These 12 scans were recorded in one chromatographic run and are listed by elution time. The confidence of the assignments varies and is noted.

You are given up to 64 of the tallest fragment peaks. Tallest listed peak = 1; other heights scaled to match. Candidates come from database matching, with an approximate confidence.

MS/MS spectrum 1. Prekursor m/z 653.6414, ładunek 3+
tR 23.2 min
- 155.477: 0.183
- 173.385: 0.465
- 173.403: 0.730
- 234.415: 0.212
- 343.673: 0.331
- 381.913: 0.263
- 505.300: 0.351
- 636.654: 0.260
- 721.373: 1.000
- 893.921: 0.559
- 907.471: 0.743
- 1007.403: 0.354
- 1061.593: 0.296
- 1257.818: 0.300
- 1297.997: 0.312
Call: ATNYSHNYTSVSEGLTSK - low
Fragment annotation: y5 (505.300), y7 (721.373), y9 (907.471), y16^2 (893.921)

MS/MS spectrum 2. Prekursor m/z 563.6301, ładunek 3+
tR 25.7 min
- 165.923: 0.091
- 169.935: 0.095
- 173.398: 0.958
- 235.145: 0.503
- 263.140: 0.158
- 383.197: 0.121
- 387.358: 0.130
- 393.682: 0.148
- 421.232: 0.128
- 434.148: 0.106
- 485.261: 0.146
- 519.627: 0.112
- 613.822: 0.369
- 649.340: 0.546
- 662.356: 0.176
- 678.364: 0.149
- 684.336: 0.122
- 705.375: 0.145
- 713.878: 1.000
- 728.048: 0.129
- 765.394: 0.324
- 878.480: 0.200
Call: YVAGPSHVLPTYGTAR - fairly high
PTMs: none
Monoisotopic mass: 1687.8682 Da
Cleavages seen: 4 of 15
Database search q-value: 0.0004
Source protein: Histidinol dehydrogenase (hisD, A0A0D8FRQ7)
Fragment annotation: y7 (765.394), y7^2 (383.197), y8 (878.480), y13^2 (678.364), y14^2 (713.878), b2 (263.140), y14-NH3^2 (705.375), a2 (235.145)

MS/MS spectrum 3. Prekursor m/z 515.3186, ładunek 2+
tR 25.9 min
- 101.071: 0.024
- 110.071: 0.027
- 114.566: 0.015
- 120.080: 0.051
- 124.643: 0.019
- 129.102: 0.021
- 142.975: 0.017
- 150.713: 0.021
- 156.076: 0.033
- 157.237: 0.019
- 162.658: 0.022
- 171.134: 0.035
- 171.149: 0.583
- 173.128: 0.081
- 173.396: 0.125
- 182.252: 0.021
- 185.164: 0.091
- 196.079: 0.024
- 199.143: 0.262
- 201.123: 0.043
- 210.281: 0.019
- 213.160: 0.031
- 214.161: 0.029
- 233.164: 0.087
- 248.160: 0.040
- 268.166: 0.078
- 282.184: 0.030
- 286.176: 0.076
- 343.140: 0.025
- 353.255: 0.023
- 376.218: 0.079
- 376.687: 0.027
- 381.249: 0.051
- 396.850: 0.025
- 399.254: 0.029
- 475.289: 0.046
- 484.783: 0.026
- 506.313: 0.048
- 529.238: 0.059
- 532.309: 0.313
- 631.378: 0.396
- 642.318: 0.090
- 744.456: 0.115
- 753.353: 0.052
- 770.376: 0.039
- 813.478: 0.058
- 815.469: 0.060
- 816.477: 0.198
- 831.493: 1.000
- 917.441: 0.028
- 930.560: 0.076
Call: VVSIVGVGATK - high
PTMs: none
Monoisotopic mass: 1028.6230 Da
Cleavages seen: 8 of 10
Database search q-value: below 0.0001
Source protein: Proline--tRNA ligase (proS, A0A0D8FWE4)
Fragment annotation: y2 (248.160), y4 (376.218), y5 (475.289), y6 (532.309), y7 (631.378), y8 (744.456), y9 (831.493), y10 (930.560), b2 (199.143), b3 (286.176), y1-H2O (129.102), y9-H2O (813.478), b3-H2O (268.166), b4-H2O (381.249), a2 (171.149), prec-H2O^2 (506.313), int SI-CO (173.128), int IV-CO (185.164), int SI (201.123), int IV (213.160)

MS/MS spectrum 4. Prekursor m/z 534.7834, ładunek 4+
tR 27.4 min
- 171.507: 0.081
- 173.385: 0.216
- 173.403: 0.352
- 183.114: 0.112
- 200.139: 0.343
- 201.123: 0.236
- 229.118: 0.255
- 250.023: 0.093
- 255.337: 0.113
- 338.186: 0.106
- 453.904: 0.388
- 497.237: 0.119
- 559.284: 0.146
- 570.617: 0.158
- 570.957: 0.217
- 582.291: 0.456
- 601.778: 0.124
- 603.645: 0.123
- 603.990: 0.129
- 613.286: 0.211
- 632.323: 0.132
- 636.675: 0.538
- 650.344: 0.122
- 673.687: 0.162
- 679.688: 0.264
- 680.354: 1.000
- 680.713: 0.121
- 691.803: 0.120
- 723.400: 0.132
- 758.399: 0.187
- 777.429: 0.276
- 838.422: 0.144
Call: VEVVGHGVPVGLGSHVHWDR - fairly high
PTMs: none
Monoisotopic mass: 2135.1025 Da
Cleavages seen: 8 of 19
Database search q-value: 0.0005
Source protein: Chorismate synthase (aroC, A0A0D8FU65)
Fragment annotation: y4 (613.286), y8^2 (497.237), y10^2 (582.291), y12^2 (680.354), y12^3 (453.904), y14^2 (758.399), y17^3 (603.645), y18^3 (636.675), y19^3 (679.688), b2 (229.118), b8 (777.429), a2 (201.123)

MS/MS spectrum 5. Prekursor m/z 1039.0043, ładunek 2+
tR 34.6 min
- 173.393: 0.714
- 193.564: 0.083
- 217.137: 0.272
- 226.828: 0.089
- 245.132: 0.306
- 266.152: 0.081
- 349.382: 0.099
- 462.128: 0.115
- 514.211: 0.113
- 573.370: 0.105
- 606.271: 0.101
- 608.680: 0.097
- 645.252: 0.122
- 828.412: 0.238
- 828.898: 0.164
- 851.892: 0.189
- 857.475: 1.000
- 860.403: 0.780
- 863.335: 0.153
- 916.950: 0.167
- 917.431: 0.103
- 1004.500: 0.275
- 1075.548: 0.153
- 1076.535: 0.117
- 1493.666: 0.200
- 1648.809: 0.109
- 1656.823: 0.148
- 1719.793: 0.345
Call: IMLPEGTEMAM[Oxidation]PGDNITIK - fairly high
PTMs: oxidation on M11
Monoisotopic mass: 2075.9941 Da
Cleavages seen: 5 of 18
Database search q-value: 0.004
Source protein: Elongation factor Tu (tuf, A0A0D8FWX0)
Fragment annotation: y8 (857.475), y9 (1004.500), y10 (1075.548), y16 (1719.793), y16^2 (860.403), y17^2 (916.950), b2 (245.132), y16-NH3^2 (851.892), a2 (217.137), int PEGTEM (645.252)

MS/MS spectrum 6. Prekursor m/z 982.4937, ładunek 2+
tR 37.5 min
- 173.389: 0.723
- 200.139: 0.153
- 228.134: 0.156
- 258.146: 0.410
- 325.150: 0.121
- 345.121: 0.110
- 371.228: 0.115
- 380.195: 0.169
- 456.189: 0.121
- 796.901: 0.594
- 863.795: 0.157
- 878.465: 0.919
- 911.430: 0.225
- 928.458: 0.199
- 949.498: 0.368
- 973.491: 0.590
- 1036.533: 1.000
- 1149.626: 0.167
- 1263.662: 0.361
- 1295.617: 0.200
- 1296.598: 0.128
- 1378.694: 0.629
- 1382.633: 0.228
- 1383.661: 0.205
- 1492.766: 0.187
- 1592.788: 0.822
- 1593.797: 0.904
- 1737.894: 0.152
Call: QVNMIDNLSAPSDATLFK - fairly high
PTMs: none
Monoisotopic mass: 1962.9721 Da
Cleavages seen: 7 of 17
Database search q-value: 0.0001
Source protein: Heme-binding protein A (hbpA, A0A0D8FTQ9)
Fragment annotation: y8 (878.465), y9 (949.498), y10 (1036.533), y11 (1149.626), y12 (1263.662), y13 (1378.694), b2 (228.134), b8 (928.458), b3-NH3 (325.150), b4-NH3 (456.189), b8-NH3 (911.430), a2 (200.139), prec-H2O^2 (973.491)

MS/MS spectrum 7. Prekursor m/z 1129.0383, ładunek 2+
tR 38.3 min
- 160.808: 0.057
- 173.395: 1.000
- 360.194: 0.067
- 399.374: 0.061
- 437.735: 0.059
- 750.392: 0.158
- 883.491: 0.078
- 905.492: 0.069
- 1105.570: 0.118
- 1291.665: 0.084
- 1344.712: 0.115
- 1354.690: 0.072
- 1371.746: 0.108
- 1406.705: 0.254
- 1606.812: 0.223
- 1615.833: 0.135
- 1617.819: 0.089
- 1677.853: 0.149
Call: EAQ[Deamidated]SYASIDSVQNLYNLANR - fairly high
PTMs: deamidation on Q3
Monoisotopic mass: 2256.0659 Da
Cleavages seen: 7 of 19
Source protein: Putative oxidoreductase YdbC (ydbC1, A0A0D8FVS5)
Fragment annotation: y3 (360.194), y6 (750.392), y9 (1105.570), y11 (1291.665), y12 (1406.705), y14 (1606.812), y15 (1677.853)

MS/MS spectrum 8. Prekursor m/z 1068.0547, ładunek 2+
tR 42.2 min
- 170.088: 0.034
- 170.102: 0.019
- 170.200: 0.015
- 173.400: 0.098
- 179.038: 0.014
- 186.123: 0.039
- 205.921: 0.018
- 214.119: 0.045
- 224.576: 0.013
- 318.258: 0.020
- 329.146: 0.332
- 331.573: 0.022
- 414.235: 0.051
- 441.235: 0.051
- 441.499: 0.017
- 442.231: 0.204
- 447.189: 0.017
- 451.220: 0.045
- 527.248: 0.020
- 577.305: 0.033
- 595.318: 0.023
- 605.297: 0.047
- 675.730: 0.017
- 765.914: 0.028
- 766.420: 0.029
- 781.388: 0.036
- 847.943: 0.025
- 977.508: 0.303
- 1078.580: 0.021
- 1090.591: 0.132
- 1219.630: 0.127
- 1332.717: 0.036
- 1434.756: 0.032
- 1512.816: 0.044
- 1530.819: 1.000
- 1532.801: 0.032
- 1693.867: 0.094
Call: [Carbamidomethyl]-GVDLYPTLELPVGETATFR - medium
Fragment annotation: y5 (595.318), y7 (781.388), y9 (977.508), y10 (1090.591), y11 (1219.630), y12 (1332.717), y14 (1530.819), y14^2 (765.914), b2 (214.119), b3 (329.146), b4 (442.231), b5 (605.297), y5-H2O (577.305), y14-H2O (1512.816), a2 (186.123), a4 (414.235), int PTLE (441.235), y14^2+i (766.420)

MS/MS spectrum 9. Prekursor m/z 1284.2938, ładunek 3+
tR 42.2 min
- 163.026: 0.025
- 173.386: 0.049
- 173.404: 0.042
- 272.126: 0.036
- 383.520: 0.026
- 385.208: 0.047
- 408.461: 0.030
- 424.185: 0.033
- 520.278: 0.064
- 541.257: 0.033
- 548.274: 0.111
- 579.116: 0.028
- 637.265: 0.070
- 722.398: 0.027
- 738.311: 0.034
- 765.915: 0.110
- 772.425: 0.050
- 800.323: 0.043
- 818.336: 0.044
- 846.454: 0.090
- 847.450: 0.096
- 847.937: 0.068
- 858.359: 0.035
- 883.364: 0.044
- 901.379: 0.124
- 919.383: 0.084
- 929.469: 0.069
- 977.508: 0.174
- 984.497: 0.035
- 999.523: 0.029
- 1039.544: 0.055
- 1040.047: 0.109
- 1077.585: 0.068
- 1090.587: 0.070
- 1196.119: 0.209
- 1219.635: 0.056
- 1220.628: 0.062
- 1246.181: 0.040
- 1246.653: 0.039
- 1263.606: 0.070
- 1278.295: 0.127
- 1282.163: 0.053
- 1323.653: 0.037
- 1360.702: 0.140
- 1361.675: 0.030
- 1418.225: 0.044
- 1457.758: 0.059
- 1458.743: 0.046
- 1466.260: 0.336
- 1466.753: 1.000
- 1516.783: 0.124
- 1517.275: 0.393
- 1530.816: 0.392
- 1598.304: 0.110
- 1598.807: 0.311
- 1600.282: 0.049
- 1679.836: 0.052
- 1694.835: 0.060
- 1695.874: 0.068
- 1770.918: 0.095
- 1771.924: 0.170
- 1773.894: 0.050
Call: GFEGTYYTPDGTAVPITLASNPSHLEAVDGVVEGMVR picked at isotope +1 - low
Fragment annotation: y8 (846.454), y16 (1694.835), y16^2 (847.937), y23^2 (1196.119), y29^2 (1466.260), y30^2 (1516.783), y31^2 (1598.304), y32^2 (1679.836), b7 (818.336), b8 (919.383), y29-NH3^2 (1457.758), b6-H2O (637.265), b7-H2O (800.323), b8-H2O (901.379), prec-NH3^3 (1278.295), int VDG (272.126), int GVVE (385.208), y8+i (847.450), y29^2+i (1466.753), y30^2+i (1517.275), y31^2+i (1598.807)

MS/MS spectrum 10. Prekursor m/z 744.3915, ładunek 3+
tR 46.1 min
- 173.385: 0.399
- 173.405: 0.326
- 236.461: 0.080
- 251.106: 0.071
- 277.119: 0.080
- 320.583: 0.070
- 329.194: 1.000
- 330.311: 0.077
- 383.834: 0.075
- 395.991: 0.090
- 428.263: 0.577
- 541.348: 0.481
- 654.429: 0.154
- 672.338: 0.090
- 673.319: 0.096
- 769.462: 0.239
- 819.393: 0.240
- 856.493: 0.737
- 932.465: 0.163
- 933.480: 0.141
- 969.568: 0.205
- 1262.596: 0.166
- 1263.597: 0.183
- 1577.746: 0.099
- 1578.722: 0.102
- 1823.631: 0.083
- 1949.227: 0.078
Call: EFLTQAQ[Deamidated]IDSQISDLLVPGR - medium; or EFLTQ[Deamidated]AQIDSQISDLLVPGR - very low
Source protein: NAD-specific glutamate dehydrogenase (gdhB, A0A0D8FYP6)
Fragment annotation, assuming the first: y3 (329.194), y4 (428.263), y5 (541.348), y6 (654.429), y7 (769.462), y8 (856.493), y9 (969.568), b2 (277.119), b7 (819.393), b8 (932.465), b11 (1262.596), b14 (1577.746), b6-H2O (672.338), b6-NH3 (673.319), b11+i (1263.597)

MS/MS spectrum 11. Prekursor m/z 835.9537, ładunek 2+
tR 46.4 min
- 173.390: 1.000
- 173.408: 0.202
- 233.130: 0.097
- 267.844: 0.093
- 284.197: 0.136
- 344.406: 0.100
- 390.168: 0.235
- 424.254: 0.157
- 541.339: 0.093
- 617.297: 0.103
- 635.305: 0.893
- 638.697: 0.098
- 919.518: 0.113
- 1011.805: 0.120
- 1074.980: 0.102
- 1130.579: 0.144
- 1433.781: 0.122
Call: VALVSAPDLGLPYEGGL - low
Fragment annotation: y6 (635.305), y11 (1130.579), b3 (284.197), b6 (541.339), y6-H2O (617.297), int PYE (390.168)

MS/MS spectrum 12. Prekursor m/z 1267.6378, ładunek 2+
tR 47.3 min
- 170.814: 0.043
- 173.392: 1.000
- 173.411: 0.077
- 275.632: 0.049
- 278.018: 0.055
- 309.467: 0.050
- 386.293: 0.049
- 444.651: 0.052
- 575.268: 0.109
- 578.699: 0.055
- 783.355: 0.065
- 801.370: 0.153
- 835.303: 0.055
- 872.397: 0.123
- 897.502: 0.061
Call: VQATLIDGVVGYEFGIAPEPTTEQ - low
Fragment annotation: y5 (575.268), y7 (801.370), y8 (872.397), b9 (897.502), y7-H2O (783.355)

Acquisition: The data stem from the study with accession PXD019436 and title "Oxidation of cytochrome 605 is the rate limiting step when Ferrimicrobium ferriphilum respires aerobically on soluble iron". This sample is of Ferrimicrobium acidiphilum DSM 19497 origin. Conditions of this sample: run type: fraction series; strain: DSM 19497; material: cells; fraction: basic reverse phase fraction 11. Proteolysis: trypsin. Instrument and fragmentation method: Orbitrap Fusion, HCD.